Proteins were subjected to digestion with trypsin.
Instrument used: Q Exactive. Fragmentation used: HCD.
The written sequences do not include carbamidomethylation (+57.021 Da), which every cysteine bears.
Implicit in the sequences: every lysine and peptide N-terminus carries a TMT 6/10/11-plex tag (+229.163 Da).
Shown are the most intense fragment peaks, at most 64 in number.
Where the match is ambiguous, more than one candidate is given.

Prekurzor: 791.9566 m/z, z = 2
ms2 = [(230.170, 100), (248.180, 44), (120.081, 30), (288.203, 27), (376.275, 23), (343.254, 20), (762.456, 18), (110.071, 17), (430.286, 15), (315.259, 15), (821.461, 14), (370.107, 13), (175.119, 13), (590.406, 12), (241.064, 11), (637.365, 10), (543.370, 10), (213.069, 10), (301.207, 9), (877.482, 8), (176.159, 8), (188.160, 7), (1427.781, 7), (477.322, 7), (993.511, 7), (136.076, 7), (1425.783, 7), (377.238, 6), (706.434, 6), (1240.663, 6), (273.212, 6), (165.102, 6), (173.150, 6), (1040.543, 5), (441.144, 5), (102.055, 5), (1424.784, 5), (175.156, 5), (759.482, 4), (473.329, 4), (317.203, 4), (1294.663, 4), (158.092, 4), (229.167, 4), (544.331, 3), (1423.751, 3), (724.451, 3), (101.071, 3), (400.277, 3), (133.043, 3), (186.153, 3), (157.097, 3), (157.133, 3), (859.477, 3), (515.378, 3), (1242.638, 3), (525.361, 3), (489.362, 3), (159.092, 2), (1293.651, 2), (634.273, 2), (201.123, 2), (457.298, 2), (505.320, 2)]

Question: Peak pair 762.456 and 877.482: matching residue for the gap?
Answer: Subtraction gives 115.026, which matches the residue mass of asparagine (N) with deamidation (115.027).

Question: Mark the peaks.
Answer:
| m/z | ion |
|---|---|
| 230.170 | cleaved tag |
| 376.275 | y_1 |
| 343.254 | b_1 |
| 762.456 | y_5 |
| 430.286 | b_2 |
| 315.259 | a_1 |
| 821.461 | b_5 |
| 590.406 | y_3 |
| 543.370 | b_3 |
| 877.482 | y_6 |
| 477.322 | y_2 |
| 993.511 | b_7 |
| 136.076 | Imm-Y |
| 706.434 | b_4 |
| 1240.663 | y_9 |
| 1040.543 | y_7 |
| 859.477 | y_6-H2O |
| 515.378 | a_3 |
| 525.361 | b_3-H2O |

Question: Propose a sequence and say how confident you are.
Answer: ISLYN(deam)GDITK - 99%

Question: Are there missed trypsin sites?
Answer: No missed cleavages.

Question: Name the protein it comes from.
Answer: Mono-ADP ribosylhydrolase 1 (macrod1, I3JCV9), residues 191 to 200.